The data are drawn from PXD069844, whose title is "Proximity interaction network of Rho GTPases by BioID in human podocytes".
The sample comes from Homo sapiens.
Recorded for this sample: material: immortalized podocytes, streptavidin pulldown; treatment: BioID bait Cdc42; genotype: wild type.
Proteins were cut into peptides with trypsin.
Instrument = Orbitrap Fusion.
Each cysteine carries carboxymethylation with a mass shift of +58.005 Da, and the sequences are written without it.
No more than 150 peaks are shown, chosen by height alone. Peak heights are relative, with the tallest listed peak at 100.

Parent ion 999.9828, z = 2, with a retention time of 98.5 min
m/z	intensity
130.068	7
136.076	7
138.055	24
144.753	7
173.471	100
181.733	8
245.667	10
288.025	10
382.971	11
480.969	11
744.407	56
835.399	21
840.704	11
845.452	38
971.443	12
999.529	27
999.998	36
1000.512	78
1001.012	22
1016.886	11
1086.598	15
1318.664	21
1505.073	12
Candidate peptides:
1) LTDFGFCAQITPEQSKR (strong, 90%)
Modifications: only the fixed ones
Error: -0.3 ppm
Matched intensity: 27%
Cleavages seen: 5 of 16
Peak assignments: 744.407: y6 | 835.399: y14(2+) | 845.452: y7 | 1086.598: y9 | 1318.664: y11